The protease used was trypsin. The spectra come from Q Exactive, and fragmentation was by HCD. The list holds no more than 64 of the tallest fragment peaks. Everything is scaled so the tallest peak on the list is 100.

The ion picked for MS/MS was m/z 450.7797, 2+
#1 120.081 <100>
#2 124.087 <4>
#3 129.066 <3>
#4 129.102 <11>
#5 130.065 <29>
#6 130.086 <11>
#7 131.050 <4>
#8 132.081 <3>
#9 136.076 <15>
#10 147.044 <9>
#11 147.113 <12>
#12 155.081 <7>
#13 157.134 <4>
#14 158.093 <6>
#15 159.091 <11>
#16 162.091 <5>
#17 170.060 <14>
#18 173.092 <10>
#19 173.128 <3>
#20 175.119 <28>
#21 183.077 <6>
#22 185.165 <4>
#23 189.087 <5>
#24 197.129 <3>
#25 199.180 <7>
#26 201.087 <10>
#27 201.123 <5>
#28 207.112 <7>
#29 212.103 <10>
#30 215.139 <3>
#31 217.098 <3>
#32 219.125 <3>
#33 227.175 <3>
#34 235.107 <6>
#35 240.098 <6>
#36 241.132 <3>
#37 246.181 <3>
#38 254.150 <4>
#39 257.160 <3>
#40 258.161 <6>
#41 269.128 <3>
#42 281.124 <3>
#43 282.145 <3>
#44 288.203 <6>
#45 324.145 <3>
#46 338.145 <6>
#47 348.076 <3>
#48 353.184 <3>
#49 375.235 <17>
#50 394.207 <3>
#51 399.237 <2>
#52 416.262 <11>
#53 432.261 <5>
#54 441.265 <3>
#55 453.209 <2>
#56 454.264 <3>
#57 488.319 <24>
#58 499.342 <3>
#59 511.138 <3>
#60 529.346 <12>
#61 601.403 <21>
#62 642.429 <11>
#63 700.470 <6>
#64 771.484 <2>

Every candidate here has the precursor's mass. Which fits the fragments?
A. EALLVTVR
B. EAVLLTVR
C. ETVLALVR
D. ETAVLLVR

EAVLLTVR, labeled B.

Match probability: 0.99
Peak labels: [(158.09, "y1-NH3"), (173.09, "a2"), (175.12, "y1"), (183.08, "b2-H2O"), (201.09, "b2"), (257.16, "y2-NH3"), (282.15, "b3-H2O"), (375.24, "y3"), (488.32, "y4"), (601.40, "y5"), (700.47, "y6")]